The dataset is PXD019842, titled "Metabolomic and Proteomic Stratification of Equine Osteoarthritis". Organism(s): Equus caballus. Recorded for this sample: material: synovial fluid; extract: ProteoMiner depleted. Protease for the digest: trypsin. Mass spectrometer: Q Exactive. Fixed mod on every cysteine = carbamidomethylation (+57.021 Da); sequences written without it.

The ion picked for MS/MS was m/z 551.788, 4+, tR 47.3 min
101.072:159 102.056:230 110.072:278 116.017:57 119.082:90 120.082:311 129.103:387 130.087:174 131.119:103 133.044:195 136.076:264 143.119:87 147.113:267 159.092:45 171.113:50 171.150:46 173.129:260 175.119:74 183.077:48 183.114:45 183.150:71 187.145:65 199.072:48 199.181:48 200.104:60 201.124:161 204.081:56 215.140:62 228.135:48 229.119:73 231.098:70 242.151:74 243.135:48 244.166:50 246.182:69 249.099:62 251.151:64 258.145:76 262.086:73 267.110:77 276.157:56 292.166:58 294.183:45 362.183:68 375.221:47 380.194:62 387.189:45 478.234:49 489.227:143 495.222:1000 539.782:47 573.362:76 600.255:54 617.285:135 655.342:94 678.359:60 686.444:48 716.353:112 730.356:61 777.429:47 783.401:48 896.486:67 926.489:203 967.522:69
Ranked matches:
#1 LQEHLGVTCAQALQHLEEK (firm, 99%)
PTMs: only the fixed ones
Elemental formula: C94H154N28O31S
Calculated mass: 2203.1056 Da
Intensity explained: 33%
Organism: Equus caballus
Residues whose order the peaks leave open: L1-Q2, E3-G6, T8-Q11, H15-E17
Peak assignments:
  101.07 imm Q
  102.06 imm E
  110.07 imm H
  129.10 y(1)-H2O
  130.09 y(1)-NH3
  133.04 imm C(cam)
  147.11 y(1)
  242.15 b(2)
  258.15 y(2)-H2O
  276.16 y(2)
  387.19 y(3)-H2O
  539.78 y(9)-NH3²⁺
  655.34 y(5)
  678.36 b(6)
  777.43 b(7)
  783.40 y(6)
  896.49 y(7)
  967.52 y(8)
Looks chimeric with: TVAACNLPIVQGPCR, 3+, precursor 552.62. Ions: y(1) 175.12, b(2) 201.12, y(4) 489.23, y(5) 617.29, y(6) 716.35, b(7) 730.36, y(8) 926.49